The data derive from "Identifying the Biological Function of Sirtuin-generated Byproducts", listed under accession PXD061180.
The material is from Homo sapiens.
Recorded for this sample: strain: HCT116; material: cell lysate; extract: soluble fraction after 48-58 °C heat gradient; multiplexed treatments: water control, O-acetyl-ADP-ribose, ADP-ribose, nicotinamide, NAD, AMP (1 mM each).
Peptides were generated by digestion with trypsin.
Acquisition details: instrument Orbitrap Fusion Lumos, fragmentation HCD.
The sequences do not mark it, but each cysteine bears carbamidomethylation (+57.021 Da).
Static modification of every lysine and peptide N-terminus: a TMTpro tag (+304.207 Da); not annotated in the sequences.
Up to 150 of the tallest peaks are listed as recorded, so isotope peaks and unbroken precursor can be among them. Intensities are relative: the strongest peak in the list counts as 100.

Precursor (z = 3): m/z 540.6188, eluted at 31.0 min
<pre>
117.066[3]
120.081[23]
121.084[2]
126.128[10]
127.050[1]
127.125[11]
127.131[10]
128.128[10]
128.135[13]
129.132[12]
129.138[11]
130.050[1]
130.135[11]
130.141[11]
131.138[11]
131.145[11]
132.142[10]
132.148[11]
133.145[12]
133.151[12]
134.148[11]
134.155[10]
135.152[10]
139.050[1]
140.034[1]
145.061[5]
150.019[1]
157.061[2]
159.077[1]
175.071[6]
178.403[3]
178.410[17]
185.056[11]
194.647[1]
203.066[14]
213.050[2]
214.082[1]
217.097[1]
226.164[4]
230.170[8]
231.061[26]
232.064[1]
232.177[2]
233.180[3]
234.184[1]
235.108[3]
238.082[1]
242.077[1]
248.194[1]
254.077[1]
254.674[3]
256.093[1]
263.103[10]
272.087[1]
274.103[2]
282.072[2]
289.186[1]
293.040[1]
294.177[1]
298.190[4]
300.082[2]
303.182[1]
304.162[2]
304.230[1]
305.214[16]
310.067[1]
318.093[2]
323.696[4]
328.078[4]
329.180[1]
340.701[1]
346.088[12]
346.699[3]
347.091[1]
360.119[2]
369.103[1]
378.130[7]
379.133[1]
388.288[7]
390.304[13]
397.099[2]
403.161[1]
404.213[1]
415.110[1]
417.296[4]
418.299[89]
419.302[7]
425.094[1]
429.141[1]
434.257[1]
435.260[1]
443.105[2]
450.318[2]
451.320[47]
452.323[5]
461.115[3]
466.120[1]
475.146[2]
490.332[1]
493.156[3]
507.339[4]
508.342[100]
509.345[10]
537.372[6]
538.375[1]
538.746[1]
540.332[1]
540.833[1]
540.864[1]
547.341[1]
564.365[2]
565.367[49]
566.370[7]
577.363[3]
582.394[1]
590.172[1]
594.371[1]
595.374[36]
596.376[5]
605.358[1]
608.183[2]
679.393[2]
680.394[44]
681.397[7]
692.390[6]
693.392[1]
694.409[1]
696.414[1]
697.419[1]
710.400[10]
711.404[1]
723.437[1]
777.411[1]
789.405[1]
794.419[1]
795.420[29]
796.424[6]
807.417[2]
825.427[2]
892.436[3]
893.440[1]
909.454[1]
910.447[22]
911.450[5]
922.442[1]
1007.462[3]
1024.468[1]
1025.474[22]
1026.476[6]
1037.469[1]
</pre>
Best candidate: LFDDDDSGK [0.99]
PTMs: only the fixed ones; Elemental formula: C58[13C]14H112N12[15N]4O25; Precursor mass error: +0.6 ppm; Share of listed intensity explained: 88%; Backbone bonds with an ion: 8 of 8; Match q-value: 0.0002; Protein: Centrin-3 (CETN3, O15182); Position in protein: 109-117; Order not fixed by the main ion series: none
Peak labels:
y2	508.342
b1	418.299
b2	565.367
y1	451.320
b3	680.394
y3	595.374
b4	795.420
internal DD	231.061
immonium F	120.081
b6	1025.474
b5	910.447
cleaved tag	305.214
internal DS	203.066
a1	390.304
reporter	128.135
reporter	129.132
internal DDD	346.088
reporter	133.145
reporter	133.151
reporter	131.138
internal DS-H2O	185.056
reporter	129.138
reporter	134.148
reporter	131.145
reporter	130.135
reporter	132.148
reporter	130.141
reporter	127.125
reporter	132.142
reporter	128.128
reporter	127.131
reporter	134.155
y4	710.400
reporter	135.152
internal FD	263.103
reporter	126.128
y2 M+1	509.345
b2 M+1	566.370
b1 M+1	419.302
b3 M+1	681.397
internal FDD	378.130
b4 M+1	796.424
a2	537.372
b6 M+1	1026.476
internal DS-CO	175.071
y4-H2O	692.390
b5 M+1	911.450
internal SG	145.061
y1 M+1	452.323
y3 M+1	596.376
y3++	298.190
y1++	226.164
y2++	254.674
internal SG-CO	117.066
internal DDDD	461.115
y4-H2O++	346.699
y3-H2O	577.363
b5-H2O	892.436
internal FD-CO	235.108
internal FDDD	493.156
b6-H2O	1007.462
y5-H2O	807.417
internal DDS-H2O	300.082
y5	825.427
immonium F M+1	121.084
internal DDS	318.093
b4-H2O	777.411
y4 M+1	711.404
internal DDD M+1	347.091
internal DD M+1	232.064
y2-H2O	490.332
y3-H2O++	289.186
b5-H2O M+1	893.440
y7-H2O	1037.469
a2 M+1	538.375
internal FDD M+1	379.133
y6-H2O	922.442
internal SG-H2O	127.050
y4-H2O M+1	693.392
y5-H2O++	404.213